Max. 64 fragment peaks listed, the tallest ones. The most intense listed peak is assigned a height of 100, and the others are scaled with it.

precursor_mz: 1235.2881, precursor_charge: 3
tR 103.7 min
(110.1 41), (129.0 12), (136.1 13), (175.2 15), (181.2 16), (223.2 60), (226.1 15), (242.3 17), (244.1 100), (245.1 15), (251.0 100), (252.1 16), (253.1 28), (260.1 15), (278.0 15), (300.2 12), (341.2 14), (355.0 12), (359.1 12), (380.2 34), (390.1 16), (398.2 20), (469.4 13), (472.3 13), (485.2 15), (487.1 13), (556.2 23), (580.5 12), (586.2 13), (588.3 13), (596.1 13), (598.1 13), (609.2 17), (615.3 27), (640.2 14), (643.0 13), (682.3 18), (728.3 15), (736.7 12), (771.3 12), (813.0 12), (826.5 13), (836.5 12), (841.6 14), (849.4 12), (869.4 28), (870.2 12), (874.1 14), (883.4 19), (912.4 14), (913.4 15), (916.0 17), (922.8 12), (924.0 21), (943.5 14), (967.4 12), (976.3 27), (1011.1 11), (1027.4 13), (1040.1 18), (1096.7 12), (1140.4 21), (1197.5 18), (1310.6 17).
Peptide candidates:
* HLFTSESVSEGHPDKIADQISDAVLDAILQQDPK | secure, 99%
Modifications: none; Molecular formula: C161H255N43O57; Calculated monoisotopic mass: 3702.8377 Da; Precursor mass error: +1.3 ppm; Bonds covered: 14 of 33; Precursor neutral mass: 3702.842 Da; Stretches of unproven order: H1-L2, T4-S5, E6-K15, I16-Q19, S21-D22, A23-L25, A27-I28, P33-K34
Fragment matches:
mz,ion
110.1,imm H
129.0,y1-H2O
223.2,a2
244.1,y2
251.0,b2
359.1,y3
380.2,b3-H2O
398.2,b3
487.1,y4
586.2,b5
615.3,y5
728.3,y6
826.5,b15++
883.4,b8-H2O or b16++
912.4,y8
1027.4,y9
1040.1,b19++
1096.7,b20++
1197.5,b22++ or y22++
1310.6,y12

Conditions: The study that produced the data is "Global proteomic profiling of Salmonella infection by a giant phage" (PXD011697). Source species: Salmonella phage SPN3US. Sample details: material: cells; medium: M9CA medium with glucose. Digestion protease: trypsin. The measurements were made on Orbitrap Fusion Lumos. Low-resolution MS/MS; allow 0.5 m/z on fragment masses.